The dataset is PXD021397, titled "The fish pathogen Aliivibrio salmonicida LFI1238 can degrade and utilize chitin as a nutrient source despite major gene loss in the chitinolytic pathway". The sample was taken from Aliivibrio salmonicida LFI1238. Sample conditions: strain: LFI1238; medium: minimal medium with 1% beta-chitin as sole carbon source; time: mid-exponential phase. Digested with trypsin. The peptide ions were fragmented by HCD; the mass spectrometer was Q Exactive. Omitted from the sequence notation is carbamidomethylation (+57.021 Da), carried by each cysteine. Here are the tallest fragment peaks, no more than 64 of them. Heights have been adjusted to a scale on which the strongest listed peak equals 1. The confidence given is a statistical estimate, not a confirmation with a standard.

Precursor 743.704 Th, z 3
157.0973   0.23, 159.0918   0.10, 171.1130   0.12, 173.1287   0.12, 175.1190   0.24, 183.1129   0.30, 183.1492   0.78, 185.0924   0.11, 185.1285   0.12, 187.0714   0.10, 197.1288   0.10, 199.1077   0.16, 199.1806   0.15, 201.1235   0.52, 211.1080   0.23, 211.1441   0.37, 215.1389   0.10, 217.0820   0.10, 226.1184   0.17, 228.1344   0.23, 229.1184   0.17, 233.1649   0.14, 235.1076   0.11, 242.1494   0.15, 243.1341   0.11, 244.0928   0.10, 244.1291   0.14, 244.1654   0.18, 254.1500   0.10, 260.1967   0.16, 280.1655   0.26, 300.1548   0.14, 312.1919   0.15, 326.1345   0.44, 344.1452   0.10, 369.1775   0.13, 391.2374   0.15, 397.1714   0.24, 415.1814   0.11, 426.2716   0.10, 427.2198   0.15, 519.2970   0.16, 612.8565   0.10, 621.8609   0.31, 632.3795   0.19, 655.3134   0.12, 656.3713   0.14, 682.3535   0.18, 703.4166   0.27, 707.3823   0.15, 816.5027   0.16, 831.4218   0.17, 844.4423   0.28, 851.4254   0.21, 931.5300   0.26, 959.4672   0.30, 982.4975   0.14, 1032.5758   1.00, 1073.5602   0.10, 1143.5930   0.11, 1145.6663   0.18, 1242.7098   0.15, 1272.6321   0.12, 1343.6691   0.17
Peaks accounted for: y1 = 175.1190 | y6 = 707.3823 | y7 = 844.4423 | y8 = 959.4672 | y10 = 1143.5930 | y11 = 1272.6321 | y12 = 1343.6691 | y16++ = 851.4254 | b2 = 229.1184 | b3 = 344.1452 | b4 = 415.1814 | b2-H2O = 211.1080 | b3-H2O = 326.1345 | b4-H2O = 397.1714 | a2 = 201.1235 | int. LGG = 228.1344 | int. ALG = 242.1494 | int. DAL = 300.1548
Proposed sequence: EVDALGGLMAEAIDHSGIQFR
Confidence in the match: 99%
Lower-ranked matches: none
Modifications: none | Chemical formula: C96H153N27O32S | Share of listed intensity explained: 31% | Backbone bonds with an ion: 11 of 20 | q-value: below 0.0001 | Measured neutral mass: 2228.090 Da | Order not fixed by the main ion series: E1-V2, G6-M9, A12-I13, S16-F20